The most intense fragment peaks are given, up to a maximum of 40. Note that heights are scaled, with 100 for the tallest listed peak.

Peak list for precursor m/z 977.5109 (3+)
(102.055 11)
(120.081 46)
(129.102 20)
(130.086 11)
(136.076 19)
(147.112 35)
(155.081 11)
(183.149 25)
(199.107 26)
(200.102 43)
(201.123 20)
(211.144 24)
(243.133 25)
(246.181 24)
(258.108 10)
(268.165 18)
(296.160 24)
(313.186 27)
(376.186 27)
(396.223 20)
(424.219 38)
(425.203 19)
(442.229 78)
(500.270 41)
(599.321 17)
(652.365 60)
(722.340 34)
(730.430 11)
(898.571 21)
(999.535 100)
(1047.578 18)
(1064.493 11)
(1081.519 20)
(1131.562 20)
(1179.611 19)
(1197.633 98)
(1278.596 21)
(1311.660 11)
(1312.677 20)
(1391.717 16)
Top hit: QALEPLPQGIQESLNNPTPGDLEEIVK picked at isotope +1, probability 0.90
Calculated monoisotopic mass: 2928.5080 Da | Cleavages seen: 11 of 26 | Protein match: GON-4-like protein (GON4L, Q3T8J9) | Neutral mass: 2929.511 Da (M+1 peak) | Residues whose order the peaks leave open: Q1-A2, P5-L6, P7-I10, Q11-S13, L14-N16, P17-T18, P19-D21, L22-I25
Annotated peaks: 102.055 = imm(E) | 129.102 = y1-H2O | 130.086 = y1-NH3 | 147.112 = y1 | 155.081 = int(PG) | 183.149 = int(PL-CO) | 199.107 = int(PT) | 200.102 = b2 | 201.123 = int(SL) | 211.144 = int(PL) | 243.133 = int(LE) | 246.181 = y2 | 258.108 = int(QE) | 296.160 = b3-NH3 | 313.186 = b3 | 396.223 = int(LPQG) | 424.219 = b4-H2O | 425.203 = b4-NH3 | 442.229 = b4 | 500.270 = y9^2+ | 599.321 = y11^2+ | 652.365 = b6 | 730.430 = y6 | 999.535 = y9 | 1047.578 = b10 | 1197.633 = y11 | 1391.717 = b13

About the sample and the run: This sample is of Homo sapiens origin. Recorded for this sample: method: strong cation exchange fractionation; extract: strong cation exchange peptide fraction; fraction: SCX fraction 3. Digested with trypsin. Fragmentation was carried out by HCD.